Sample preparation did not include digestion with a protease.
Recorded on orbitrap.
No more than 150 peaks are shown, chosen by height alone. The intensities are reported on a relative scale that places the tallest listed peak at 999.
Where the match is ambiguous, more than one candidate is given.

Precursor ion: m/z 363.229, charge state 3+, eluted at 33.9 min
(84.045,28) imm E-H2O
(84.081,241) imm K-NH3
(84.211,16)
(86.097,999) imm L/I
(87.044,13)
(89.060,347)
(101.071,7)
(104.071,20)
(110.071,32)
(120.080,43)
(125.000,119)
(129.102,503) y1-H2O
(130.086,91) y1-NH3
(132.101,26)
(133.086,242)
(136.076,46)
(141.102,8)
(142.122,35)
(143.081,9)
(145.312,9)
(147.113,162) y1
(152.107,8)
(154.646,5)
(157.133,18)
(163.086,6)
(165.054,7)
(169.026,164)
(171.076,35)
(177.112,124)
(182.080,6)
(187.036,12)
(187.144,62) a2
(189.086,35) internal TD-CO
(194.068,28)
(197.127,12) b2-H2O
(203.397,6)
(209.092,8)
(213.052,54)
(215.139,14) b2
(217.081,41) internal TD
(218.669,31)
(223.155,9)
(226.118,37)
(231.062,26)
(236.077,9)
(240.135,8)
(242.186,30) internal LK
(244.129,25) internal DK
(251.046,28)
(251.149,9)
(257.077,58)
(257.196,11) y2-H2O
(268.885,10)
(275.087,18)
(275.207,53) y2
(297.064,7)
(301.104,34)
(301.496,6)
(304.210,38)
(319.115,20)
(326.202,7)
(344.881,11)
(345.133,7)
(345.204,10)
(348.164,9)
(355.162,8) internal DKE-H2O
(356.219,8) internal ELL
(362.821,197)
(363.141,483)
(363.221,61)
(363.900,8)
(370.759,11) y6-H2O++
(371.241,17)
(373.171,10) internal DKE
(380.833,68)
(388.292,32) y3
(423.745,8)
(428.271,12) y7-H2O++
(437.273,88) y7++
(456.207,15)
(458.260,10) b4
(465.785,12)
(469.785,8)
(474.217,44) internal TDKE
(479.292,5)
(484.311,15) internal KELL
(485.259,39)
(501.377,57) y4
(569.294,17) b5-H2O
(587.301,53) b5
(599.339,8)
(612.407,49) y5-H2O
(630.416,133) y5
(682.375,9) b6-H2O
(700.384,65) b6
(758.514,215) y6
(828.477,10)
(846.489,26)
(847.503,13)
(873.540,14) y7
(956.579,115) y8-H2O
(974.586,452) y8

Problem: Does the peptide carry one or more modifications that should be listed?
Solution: No reportable modification.

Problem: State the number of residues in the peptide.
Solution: The peptide has 9 residues.

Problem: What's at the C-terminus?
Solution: Lysine, i.e. K.

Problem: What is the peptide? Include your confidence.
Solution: ITDKELLKK - confident

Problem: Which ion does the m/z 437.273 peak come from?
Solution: For m/z 437.273, the assignment is y7++: the last 7 residues (DKELLKK), charge 2+.

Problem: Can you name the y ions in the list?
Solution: y1, y2, y3, y4, y5, y6, y7 and y8.

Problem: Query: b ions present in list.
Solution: b2, b4, b5 and b6.

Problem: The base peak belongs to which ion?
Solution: m/z 86.097 is assigned as imm L/I, that is, the immonium ion of leucine or isoleucine.